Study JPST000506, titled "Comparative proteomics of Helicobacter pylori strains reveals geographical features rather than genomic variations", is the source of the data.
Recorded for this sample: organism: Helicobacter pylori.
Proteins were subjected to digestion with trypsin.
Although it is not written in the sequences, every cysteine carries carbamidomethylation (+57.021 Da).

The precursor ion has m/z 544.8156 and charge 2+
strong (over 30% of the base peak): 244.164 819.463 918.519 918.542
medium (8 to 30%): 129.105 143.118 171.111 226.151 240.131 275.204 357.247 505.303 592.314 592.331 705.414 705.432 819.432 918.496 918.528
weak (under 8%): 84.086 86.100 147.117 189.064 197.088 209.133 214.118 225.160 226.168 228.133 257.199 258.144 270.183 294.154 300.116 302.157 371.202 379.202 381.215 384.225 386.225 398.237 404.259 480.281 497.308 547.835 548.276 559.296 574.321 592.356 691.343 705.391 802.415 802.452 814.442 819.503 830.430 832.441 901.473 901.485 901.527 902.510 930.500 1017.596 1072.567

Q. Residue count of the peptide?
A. Residue count: 10.

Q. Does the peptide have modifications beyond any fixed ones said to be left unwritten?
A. None to report.

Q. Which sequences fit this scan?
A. AVVNISTEKK 0.99

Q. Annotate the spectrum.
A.
143.118	a2+
171.111	b2+
257.199	y2-H2O+
270.183	b3+
275.204	y2+
384.225	b4+
480.281	b5-NH3+
497.308	b5+
505.303	y4+
574.321	y5-H2O+
592.331	y5+
705.414	y6+
802.415	y7-NH3+
814.442	b8+
819.463	y7+
901.485	y8-NH3+
918.528	y8+
1017.596	y9+

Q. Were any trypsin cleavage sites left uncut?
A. 1 altogether: after K9.

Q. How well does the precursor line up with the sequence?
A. A theoretical m/z of 544.8191 puts the error at -6.5 ppm.